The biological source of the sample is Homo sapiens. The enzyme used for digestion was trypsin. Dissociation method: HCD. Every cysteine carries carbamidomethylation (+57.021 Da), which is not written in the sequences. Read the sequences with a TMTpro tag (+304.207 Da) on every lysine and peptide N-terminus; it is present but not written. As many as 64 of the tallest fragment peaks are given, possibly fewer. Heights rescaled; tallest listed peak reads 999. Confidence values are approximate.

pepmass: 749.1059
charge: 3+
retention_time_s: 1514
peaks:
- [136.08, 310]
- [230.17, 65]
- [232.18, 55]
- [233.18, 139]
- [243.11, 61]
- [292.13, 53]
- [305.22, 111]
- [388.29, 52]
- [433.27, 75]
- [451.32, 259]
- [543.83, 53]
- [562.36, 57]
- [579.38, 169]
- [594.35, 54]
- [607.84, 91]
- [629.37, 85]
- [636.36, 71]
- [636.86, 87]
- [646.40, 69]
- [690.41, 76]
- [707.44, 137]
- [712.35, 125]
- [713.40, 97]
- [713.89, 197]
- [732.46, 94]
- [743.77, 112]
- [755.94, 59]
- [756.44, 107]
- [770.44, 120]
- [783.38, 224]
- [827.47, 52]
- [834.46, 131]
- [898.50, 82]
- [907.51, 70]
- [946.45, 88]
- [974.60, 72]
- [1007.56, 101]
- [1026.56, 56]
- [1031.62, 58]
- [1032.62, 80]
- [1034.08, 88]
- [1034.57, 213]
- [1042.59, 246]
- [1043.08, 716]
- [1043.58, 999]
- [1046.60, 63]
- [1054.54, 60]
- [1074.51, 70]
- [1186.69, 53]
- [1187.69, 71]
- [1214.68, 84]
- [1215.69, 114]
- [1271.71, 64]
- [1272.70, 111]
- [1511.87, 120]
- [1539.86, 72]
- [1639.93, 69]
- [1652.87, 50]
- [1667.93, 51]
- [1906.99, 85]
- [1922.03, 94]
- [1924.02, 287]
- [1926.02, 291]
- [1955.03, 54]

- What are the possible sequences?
  QGRPTLQEGPGLQQK
P(correct): 0.99

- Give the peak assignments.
  305.22 intact tag | 433.27 b1 | 451.32 y1 | 562.36 y2-NH3 | 579.38 y2 | 607.84 b8^2 | 629.37 b3-NH3 | 636.36 b9^2 | 636.86 b9^2 13C | 646.40 b3 | 690.41 y3-NH3 | 707.44 y3 | 713.40 b11^2 | 827.47 b5-NH3 | 898.50 y14-NH3^2 | 974.60 y6 | 1031.62 y7 | 1186.69 a8 | 1187.69 a8 13C | 1214.68 b8 | 1215.69 b8 13C | 1271.71 b9

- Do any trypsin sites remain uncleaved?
  Zero.

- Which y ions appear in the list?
  y1, y2, y3, y6 and y7.

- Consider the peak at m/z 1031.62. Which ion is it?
  m/z 1031.62 is y7: the last 7 residues (GPGLQQK), charge 1+.

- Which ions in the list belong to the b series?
  b1, b3, b8, b9 and b11.